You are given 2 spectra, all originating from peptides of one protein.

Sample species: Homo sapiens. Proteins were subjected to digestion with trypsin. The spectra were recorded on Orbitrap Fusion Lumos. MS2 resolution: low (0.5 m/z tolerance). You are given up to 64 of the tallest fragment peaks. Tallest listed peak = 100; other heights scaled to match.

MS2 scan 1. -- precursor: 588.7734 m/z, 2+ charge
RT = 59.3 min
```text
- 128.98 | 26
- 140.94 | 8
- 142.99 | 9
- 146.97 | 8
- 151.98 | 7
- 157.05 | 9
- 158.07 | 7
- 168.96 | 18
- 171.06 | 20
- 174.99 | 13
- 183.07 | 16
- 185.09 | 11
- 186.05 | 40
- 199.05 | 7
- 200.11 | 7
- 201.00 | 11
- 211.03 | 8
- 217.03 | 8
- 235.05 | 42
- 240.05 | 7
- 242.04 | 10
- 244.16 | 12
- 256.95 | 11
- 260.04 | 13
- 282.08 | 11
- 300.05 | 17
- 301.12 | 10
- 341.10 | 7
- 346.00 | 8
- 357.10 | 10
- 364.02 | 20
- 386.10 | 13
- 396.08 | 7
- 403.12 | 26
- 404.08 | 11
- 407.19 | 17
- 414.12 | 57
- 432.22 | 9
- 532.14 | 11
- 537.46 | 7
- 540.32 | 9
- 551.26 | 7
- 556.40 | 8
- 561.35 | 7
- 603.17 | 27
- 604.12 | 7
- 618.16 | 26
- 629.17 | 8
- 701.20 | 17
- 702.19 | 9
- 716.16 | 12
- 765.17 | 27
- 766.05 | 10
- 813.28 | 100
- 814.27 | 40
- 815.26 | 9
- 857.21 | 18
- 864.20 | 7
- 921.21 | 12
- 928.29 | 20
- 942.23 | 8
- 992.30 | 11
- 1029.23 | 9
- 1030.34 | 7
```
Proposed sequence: M[+15.9949]SEPIAEPMR
Estimated probability: 0.99
Also possible: none in contention
Peaks accounted for: 813.28 y7, 235.05 b2, 814.27 y7 isotope, 603.17 y5, 403.12 y3, 364.02 b3, 407.19 y7++, 174.99 y1, 386.10 y3-NH3, 716.16 y6, 532.14 y4, 157.05 y1-H2O, 217.03 b2-H2O, 942.23 y8, 346.00 b3-H2O, 604.12 y5 isotope

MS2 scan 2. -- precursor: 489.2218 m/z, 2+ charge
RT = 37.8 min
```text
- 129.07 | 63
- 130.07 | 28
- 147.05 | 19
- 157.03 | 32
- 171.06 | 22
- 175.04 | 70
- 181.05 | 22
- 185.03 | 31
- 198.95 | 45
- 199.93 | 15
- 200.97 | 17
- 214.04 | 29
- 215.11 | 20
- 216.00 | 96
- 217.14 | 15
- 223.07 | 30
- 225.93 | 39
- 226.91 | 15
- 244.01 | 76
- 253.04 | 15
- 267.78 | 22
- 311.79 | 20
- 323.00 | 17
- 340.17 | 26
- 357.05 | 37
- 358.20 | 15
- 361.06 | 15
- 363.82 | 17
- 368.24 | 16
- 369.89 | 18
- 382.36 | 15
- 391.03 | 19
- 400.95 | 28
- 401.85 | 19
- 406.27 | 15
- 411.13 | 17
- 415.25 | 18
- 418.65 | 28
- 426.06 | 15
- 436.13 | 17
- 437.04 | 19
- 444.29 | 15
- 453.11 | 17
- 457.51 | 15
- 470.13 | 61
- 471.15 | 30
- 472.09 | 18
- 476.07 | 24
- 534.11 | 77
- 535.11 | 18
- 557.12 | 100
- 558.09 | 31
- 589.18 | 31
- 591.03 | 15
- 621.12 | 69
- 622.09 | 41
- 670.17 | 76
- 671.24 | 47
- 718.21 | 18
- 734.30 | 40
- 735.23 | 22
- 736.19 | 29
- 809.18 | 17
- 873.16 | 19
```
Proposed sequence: NELSPM[+15.9949]DR
Estimated probability: 0.99
Also possible: none in contention
Peaks accounted for: 216.00 a2, 534.11 y4, 244.01 b2, 670.17 b6-H2O, 175.04 y1, 621.12 y5, 734.30 y6, 225.93 b2-H2O, 357.05 b3, 157.03 y1-H2O, 267.78 y4++, 735.23 y6 isotope, 437.04 y3, 535.11 y4 isotope, 426.06 b4-H2O

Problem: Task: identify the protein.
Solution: Hormone-sensitive lipase (LIPE, Q05469).

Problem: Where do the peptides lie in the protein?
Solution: MSEPIAEPMR (842-851), NELSPMDR (926-933).

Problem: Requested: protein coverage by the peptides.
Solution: Coverage = 18/1076 residues = 2%.